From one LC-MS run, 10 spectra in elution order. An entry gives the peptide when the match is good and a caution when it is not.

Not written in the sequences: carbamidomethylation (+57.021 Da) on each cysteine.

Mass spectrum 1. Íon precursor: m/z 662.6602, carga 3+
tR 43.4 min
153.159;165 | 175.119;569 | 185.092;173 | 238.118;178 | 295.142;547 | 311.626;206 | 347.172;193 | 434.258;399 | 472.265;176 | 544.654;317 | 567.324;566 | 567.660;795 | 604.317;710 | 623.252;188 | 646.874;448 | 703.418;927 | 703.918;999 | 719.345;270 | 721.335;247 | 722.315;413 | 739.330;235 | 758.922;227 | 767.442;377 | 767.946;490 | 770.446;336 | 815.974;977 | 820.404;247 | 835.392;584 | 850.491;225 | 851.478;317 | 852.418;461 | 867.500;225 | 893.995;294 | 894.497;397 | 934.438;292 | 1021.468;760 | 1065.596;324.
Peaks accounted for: y1 +R 175.119 | y4 +NW[+15.9949]L 604.317 | y5 +D 719.345 | y6 +T 820.404 | y7 +N 934.438 | y8 +S 1021.468 | b7 739.330 | b8 +L 852.418 | y3-H2O 472.265 | b7-H2O 721.335 | b7-NH3 722.315 | b8-NH3 835.392
Proposed sequence: QTTDHGVLISNTDNW[+15.9949]LR
Confidence in the match: 0.70
Could also be: other (0.30)

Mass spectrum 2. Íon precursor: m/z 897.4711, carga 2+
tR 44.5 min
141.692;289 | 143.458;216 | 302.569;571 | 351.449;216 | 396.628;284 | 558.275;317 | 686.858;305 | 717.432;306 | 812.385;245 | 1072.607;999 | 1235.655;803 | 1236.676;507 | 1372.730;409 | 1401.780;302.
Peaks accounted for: y7 717.432 | y11 1072.607 | y12 +Y 1235.655 | y13 +H 1372.730 | y13++ 686.858 | b5 558.275
Proposed sequence: YASVHYGAQVTGITLGR at M+1
Confidence in the match: 0.90
Calculated monoisotopic mass: 1791.9268 Da
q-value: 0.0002

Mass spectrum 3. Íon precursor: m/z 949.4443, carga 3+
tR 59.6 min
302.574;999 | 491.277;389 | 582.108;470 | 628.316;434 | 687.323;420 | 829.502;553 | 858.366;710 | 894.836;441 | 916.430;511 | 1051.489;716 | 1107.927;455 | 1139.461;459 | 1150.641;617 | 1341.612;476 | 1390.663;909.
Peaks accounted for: y10 1051.489 | y14 1390.663 | b7 687.323 | b9 +GN 858.366
Proposed sequence: M[+15.9949]PTVANGGNPFGGPAAPGNAAGQVDESAFK at M+1
Confidence in the match: 0.50
Could also be: M[+15.9949]PTVAN[+0.9840]GGNPFGGPAAPGNAAGQVDESAFK (0.05); other (0.45)
Deamidation and a 13C precursor both add about 1 Da.

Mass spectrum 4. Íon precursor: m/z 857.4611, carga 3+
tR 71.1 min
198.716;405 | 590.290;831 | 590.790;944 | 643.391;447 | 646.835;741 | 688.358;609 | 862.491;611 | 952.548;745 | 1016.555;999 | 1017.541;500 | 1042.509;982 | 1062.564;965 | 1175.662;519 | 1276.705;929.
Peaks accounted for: y8 862.491 | y10 +AE 1062.564 | y11 +I 1175.662 | y12 +T 1276.705 | b10 1042.509 | b11++ +H 590.290 | b12++ +I 646.835 | b13-H2O++ 688.358 | b11++ iso1 590.790
Proposed sequence: ASLSTDRDPVHITIAETISATLTR at M+2
Confidence in the match: 0.90
Calculated monoisotopic mass: 2567.3555 Da
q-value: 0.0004

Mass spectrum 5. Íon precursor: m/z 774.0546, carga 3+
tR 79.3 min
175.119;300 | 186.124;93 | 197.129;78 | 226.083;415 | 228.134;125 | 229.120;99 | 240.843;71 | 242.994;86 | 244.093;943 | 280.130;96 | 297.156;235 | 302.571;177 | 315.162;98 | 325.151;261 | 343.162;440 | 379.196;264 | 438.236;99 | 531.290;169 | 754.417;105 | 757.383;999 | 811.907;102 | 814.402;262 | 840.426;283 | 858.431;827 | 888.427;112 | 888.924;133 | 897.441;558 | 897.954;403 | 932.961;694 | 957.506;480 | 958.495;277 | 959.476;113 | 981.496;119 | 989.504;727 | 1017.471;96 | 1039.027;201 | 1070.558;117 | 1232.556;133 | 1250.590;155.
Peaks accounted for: none made
Proposed sequence: not identified

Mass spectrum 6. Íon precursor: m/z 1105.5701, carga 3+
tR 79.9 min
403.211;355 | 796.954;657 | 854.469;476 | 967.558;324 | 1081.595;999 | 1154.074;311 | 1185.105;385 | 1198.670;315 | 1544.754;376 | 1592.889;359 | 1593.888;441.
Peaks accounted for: y8 854.469 | y9 +I 967.558 | y15 1592.889 | y15++ 796.954 | y23++ 1185.105 | int TSTL 403.211 | y15 iso1 1593.888
Proposed sequence: ILSGEEDSLGDTSTLSDPSVVDKIIATVHASR at M+2
Confidence in the match: 0.60
Could also be: other (0.40)

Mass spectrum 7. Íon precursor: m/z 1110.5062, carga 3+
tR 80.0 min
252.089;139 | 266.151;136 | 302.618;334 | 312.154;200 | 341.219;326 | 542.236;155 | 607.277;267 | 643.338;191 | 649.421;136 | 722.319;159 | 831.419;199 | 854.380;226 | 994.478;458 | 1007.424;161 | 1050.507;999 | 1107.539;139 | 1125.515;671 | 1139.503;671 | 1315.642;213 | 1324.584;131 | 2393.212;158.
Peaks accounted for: y3 +PPK 341.219 | y7 643.338 | y9 +TS 831.419 | y10 +Y 994.478 | y11 +M 1125.515 | y21++ 1139.503 | b8 854.380 | b10 +PV 1050.507 | b13 +PPA 1315.642 | b7-NH3 722.319 | int PVD 312.154
Proposed sequence: LGEENPVDPVPPAPEDLCCIMYTSGSTGPPK at M+2
Confidence in the match: 0.90
Calculated monoisotopic mass: 3326.5145 Da
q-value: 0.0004

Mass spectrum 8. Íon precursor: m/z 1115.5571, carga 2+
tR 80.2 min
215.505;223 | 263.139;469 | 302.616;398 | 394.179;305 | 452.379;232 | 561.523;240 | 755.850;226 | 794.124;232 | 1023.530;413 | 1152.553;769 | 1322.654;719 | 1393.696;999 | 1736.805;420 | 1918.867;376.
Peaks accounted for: y10 1023.530 | y11 +E 1152.553 | y13 +GI 1322.654 | y14 +A 1393.696 | b2 +VY 263.139 | b3 +M 394.179
Proposed sequence: VYMVDDIAGIESSGLAQAYAR at M+1
Confidence in the match: 0.90
Calculated monoisotopic mass: 2228.0783 Da
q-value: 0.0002

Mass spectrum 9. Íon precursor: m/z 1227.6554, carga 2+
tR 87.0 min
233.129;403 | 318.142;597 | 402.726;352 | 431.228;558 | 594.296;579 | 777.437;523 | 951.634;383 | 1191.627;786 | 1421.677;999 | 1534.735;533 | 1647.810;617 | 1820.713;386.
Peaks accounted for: y6 777.437 | y10 1191.627 | y12 +DD 1421.677 | y13 +I 1534.735 | int PYG 318.142 | int PYGL 431.228 | int PYGLY 594.296
Proposed sequence: IVPYGLYLIDDGQTQFLWVGR at M+1
Confidence in the match: 0.60
Could also be: other (0.40)

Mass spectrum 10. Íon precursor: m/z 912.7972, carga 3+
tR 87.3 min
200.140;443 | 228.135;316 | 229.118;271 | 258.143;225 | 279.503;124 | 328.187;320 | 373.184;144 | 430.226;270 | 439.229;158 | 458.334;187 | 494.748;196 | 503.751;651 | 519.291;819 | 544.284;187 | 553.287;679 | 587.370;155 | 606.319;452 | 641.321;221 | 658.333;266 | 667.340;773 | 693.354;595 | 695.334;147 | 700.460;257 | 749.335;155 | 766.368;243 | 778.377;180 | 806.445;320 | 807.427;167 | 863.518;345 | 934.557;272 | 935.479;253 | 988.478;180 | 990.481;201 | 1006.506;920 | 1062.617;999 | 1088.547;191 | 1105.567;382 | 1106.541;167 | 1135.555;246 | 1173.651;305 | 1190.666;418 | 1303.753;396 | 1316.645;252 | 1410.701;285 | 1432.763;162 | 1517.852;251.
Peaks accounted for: y4 519.291 | y5 +S 606.319 | y6 +S 693.354 | y7 +L 806.445 | y8 +E 935.479 | y9 +A 1006.506 | y10 +E 1135.555 | y13 +GAF 1410.701 | b2 +NI 228.135 | b6 641.321 | y2-NH3 258.143 | b7-NH3 695.334 | b8-NH3 766.368 | a2 200.140 | int PFQ 373.184
Proposed sequence: NIEGNLAAVTDQVGAFEAELSSPFQK at M+1
Confidence in the match: 0.90
Calculated monoisotopic mass: 2734.3450 Da
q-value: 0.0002

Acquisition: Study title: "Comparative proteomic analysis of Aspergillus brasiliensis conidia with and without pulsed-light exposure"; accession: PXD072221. Sampled organism(s): Aspergillus brasiliensis CBS 101740. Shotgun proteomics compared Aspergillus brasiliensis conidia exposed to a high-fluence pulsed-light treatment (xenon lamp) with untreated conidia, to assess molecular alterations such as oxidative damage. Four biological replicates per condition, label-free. Proteins briefly migrated in SDS-PAGE, excised as a single band, cysteines alkylated, trypsin digested; label-free LC-MS/MS on a Q Exactive HF. Experimental condition: strain: CBS 101740; material: conidia; treatment: untreated control; dose: 0 J/cm2. Proteolysis was carried out with trypsin. Analysis was carried out on Q Exactive HF.